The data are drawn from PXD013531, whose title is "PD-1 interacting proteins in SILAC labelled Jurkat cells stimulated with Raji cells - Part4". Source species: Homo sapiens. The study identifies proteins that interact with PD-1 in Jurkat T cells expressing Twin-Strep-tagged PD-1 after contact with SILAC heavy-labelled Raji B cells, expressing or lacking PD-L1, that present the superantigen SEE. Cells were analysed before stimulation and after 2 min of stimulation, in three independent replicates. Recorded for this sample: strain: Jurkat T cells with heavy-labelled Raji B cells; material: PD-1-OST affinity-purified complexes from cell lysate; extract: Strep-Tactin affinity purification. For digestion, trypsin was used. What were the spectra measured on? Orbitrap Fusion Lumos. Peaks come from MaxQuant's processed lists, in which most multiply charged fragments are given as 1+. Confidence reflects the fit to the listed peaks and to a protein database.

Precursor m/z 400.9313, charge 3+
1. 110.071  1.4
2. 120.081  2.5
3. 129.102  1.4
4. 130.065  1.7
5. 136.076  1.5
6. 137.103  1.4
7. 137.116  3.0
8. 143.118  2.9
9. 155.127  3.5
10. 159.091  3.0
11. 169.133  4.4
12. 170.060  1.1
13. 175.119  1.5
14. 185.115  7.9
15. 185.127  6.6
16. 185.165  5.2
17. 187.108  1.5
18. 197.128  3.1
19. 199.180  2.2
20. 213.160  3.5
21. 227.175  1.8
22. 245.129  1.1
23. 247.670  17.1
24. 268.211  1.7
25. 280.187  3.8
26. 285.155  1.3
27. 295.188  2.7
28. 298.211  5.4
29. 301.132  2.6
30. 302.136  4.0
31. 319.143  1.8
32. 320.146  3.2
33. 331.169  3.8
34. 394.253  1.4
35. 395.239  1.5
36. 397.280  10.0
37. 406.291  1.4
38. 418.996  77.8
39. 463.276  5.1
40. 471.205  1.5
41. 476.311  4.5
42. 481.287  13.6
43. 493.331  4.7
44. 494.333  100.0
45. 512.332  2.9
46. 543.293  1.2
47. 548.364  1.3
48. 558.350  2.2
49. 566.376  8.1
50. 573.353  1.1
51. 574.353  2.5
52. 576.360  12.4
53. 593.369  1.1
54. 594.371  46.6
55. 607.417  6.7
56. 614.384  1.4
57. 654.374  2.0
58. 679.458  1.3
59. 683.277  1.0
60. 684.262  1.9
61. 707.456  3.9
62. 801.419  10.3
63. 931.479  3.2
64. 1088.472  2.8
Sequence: K[Label:13C(6)15N(2)]GVTSILPVLR[Label:13C(6)15N(4)], high, 99%
Chemical formula: C42[13C]12H99N9[15N]6O14
Calculated mass: 1199.7721 Da
Explained intensity: 58%
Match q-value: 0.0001
Neutral mass: 1199.772 Da
Fragment ions:
1. 110.071  1.4 [n/a]
2. 120.081  2.5 [n/a]
3. 129.102  1.4 [n/a]
4. 130.065  1.7 [n/a]
5. 136.076  1.5 [n/a]
6. 137.103  1.4 [n/a]
7. 137.116  3.0 [n/a]
8. 143.118  2.9 [n/a]
9. 155.127  3.5 [n/a]
10. 159.091  3.0 [n/a]
11. 169.133  4.4 [internal PV-CO]
12. 170.060  1.1 [n/a]
13. 175.119  1.5 [n/a]
14. 185.115  7.9 [n/a]
15. 185.127  6.6 [y1+]
16. 185.165  5.2 [internal VL-CO]
17. 187.108  1.5 [n/a]
18. 197.128  3.1 [internal PV]
19. 199.180  2.2 [internal IL-CO]
20. 213.160  3.5 [internal VL]
21. 227.175  1.8 [internal IL]
22. 245.129  1.1 [n/a]
23. 247.670  17.1 [y4++]
24. 268.211  1.7 [n/a]
25. 280.187  3.8 [n/a]
26. 285.155  1.3 [n/a]
27. 295.188  2.7 [n/a]
28. 298.211  5.4 [y2+]
29. 301.132  2.6 [n/a]
30. 302.136  4.0 [n/a]
31. 319.143  1.8 [n/a]
32. 320.146  3.2 [n/a]
33. 331.169  3.8 [n/a]
34. 394.253  1.4 [b4+]
35. 395.239  1.5 [n/a]
36. 397.280  10.0 [y3+]
37. 406.291  1.4 [n/a]
38. 418.996  77.8 [n/a]
39. 463.276  5.1 [b5-H2O+]
40. 471.205  1.5 [n/a]
41. 476.311  4.5 [n/a]
42. 481.287  13.6 [b5+]
43. 493.331  4.7 [n/a]
44. 494.333  100.0 [y4+]
45. 512.332  2.9 [n/a]
46. 543.293  1.2 [n/a]
47. 548.364  1.3 [n/a]
48. 558.350  2.2 [n/a]
49. 566.376  8.1 [a6+]
50. 573.353  1.1 [n/a]
51. 574.353  2.5 [n/a]
52. 576.360  12.4 [b6-H2O+]
53. 593.369  1.1 [n/a]
54. 594.371  46.6 [b6+]
55. 607.417  6.7 [y5+]
56. 614.384  1.4 [n/a]
57. 654.374  2.0 [n/a]
58. 679.458  1.3 [a7+]
59. 683.277  1.0 [n/a]
60. 684.262  1.9 [n/a]
61. 707.456  3.9 [b7+]
62. 801.419  10.3 [n/a]
63. 931.479  3.2 [n/a]
64. 1088.472  2.8 [n/a]